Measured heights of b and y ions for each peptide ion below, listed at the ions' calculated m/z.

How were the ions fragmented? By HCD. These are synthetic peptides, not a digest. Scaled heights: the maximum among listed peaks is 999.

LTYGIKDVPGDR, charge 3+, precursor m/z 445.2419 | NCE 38
175.119 461 y1
215.139 122 b2
222.614 191 y4^2
272.148 2 y5^2
290.146 30 y2
347.167 265 y3
393.709 144 y7^2
396.219 25 b7^2
435.224 45 b4
444.220 999 y4
450.251 15 y8^2
478.762 47 y9^2
543.289 580 y5
548.308 5 b5
560.293 63 y10^2
610.817 24 y11^2
658.315 400 y6
786.410 207 y7
791.430 34 b7
890.498 4 b8
899.495 22 y8
956.516 92 y9

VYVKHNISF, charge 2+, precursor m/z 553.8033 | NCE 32
166.086 999 y1
253.118 802 y2
263.139 692 b2
371.206 386 b6^2
471.264 234 b8^2
504.269 217 y8^2
617.304 288 y5
741.404 433 b6
844.468 374 y7
854.488 318 b7

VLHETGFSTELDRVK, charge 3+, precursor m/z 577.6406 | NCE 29
147.113 163 y1
201.645 132 y3^2
213.160 142 b2
246.181 16 y2
315.700 136 y5^2
350.219 390 b3
380.222 88 y6^2
392.703 44 b7^2
402.282 213 y3
430.745 225 y7^2
474.261 147 y8^2
479.261 127 b4
517.309 395 y4
547.796 44 y9^2
576.306 87 y10^2
580.309 76 b5
626.830 263 y11^2
630.393 749 y5
637.330 223 b6
691.352 564 y12^2
743.370 97 b13^2
759.436 559 y6
759.881 999 y13^2
784.399 306 b7
816.423 74 y14^2
860.484 295 y7
871.431 110 b8
947.516 225 y8
972.479 46 b9
1094.584 19 y9
1101.521 62 b10
1151.605 23 y10
1252.653 99 y11

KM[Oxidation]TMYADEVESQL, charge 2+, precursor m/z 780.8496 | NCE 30
132.102 86 y1
260.160 411 y2
276.138 81 b2
347.193 384 y3
371.667 31 b6^2
377.185 69 b3
429.180 130 b7^2
476.235 79 y4
493.702 303 b8^2
508.226 209 b4
543.236 170 b9^2
575.304 46 y5
607.757 110 b10^2
671.289 278 b5
742.326 337 b6
857.353 340 b7
986.396 999 b8
1085.464 675 b9
1214.507 401 b10
1301.539 93 b11

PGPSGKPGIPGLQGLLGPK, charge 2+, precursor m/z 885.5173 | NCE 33
147.113 48 y1
155.081 204 b2
244.166 203 y2
252.134 42 b3
301.187 384 y3
339.166 124 b4
414.271 190 y4
490.300 16 y10^2
524.283 933 b6
527.355 36 y5
584.377 150 y6
621.336 43 b7
622.343 52 b14^2
623.880 14 y13^2
678.357 40 b8
678.885 45 b15^2
687.927 27 y14^2
712.435 59 y7
791.441 368 b9
808.480 108 y17^2
825.519 22 y8
836.991 92 y18^2
882.541 28 y9
979.594 789 y10
1058.599 15 b12
1092.678 35 y11
1149.699 72 y12
1186.658 24 b13
1243.679 19 b14
1246.752 999 y13
1356.763 37 b15
1374.847 35 y14
1431.868 32 y15
1469.848 41 b16
1526.869 35 b17

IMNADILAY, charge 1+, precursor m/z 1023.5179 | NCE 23
245.132 11 b2
253.118 11 y2
359.175 50 b3
366.202 17 y3
430.212 71 b4
479.286 24 y4
545.239 463 b5
594.313 21 y5
658.323 999 b6
665.350 23 y6
771.407 715 b7
779.393 48 y7
842.444 905 b8
910.434 8 y8

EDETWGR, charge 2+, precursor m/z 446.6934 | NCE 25
175.119 74 y1
232.140 999 y2
245.077 122 b2
260.137 91 y4^2
324.659 14 y5^2
374.119 22 b3
382.172 9 y6^2
418.220 999 y3
475.167 9 b4
519.267 667 y4
648.310 342 y5
763.337 112 y6

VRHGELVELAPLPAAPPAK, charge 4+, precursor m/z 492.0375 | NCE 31
147.113 146 y1
218.150 21 y2
242.150 48 y5^2
290.154 18 b5^2
315.203 52 y3
326.195 750 y7^2
346.696 80 b6^2
396.230 146 b7^2
412.255 479 y4
450.257 15 b4
460.751 994 b8^2
483.293 190 y5
517.293 999 b9^2
552.812 834 b10^2
554.330 174 y6
579.300 47 b5
601.338 113 b11^2
651.382 837 y7
657.880 44 b12^2
692.384 54 b6
764.466 26 y8
777.444 31 b15^2
791.452 133 b7
920.495 181 b8
1033.579 37 b9
1104.616 103 b10